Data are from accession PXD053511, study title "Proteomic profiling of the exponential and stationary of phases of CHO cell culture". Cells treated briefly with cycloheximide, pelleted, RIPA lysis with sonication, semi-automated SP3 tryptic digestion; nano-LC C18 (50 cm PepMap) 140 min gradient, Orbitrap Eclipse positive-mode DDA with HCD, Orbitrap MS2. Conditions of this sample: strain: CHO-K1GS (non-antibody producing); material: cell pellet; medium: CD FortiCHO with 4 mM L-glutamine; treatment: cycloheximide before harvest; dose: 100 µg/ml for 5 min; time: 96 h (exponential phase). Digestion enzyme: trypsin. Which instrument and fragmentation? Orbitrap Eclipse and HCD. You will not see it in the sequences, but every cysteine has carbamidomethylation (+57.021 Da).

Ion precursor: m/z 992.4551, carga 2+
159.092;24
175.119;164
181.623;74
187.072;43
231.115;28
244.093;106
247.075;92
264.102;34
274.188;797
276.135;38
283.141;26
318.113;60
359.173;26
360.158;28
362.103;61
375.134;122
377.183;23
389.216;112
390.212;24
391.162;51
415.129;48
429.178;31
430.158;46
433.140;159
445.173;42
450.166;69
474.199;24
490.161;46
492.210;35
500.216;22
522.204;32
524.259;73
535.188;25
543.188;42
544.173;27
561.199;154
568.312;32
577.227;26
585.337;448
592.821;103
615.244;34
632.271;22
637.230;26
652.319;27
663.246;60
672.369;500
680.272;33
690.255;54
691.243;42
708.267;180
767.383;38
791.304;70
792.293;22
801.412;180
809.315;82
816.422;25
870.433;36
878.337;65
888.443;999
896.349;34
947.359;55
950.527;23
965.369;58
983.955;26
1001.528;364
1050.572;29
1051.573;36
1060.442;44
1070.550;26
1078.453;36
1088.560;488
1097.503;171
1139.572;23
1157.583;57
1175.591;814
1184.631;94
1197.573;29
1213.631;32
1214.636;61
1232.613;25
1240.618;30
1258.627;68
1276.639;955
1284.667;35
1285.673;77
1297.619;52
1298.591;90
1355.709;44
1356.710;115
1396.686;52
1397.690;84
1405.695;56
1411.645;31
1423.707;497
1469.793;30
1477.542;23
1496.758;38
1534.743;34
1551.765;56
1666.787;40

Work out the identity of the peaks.
y1 +R 175.119, y2 +V 274.188, y3 +D 389.216, y5 +PV 585.337, y6 +S 672.369, y7 +E 801.412, y8 +S 888.443, y9 +I 1001.528, y10 +S 1088.560, y11 +S 1175.591, y12 +T 1276.639, y13 +F 1423.707, y14 +Q 1551.765, y15 +D 1666.787, b2 +AD 187.072, b3 +M 318.113, b4 +D 433.140, b5 +Q 561.199, b6 +F 708.267, b7 +T 809.315, b8 +S 896.349, y5-17 568.312, y8-18 870.433, y10-18 1070.550, y11-18 1157.583, y12-18 1258.627, y13-18 1405.695, y14-17 1534.743, y14-18^2 767.383, b4-18 415.129, b5-18 543.188, b5-17 544.173, b6-18 690.255, b6-17 691.243, b7-18 791.304, b7-17 792.293, b8-18 878.337, b9-18 965.369, b10-18 1078.453, a6 680.272, internal DQ 244.093, internal DM 247.075, internal QF 276.135, internal QFT-18 359.173, internal DMD 362.103, internal MDQ 375.134, internal QFT 377.183, internal DQF 391.162, internal DMDQ 490.161, internal DQFT 492.210, internal MDQF 522.204

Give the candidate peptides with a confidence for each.
ADMDQFTSSISESPVDVR
Confidence in the match: firm, 99%

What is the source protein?
Amyloid beta precursor like protein 2 (Aplp2, A0A9J7JNS8), residues 597 to 614; it is shared, with other genes numbering 1.

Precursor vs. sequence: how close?
Referenced to the computed m/z of 992.4518, the error is +3.3 ppm.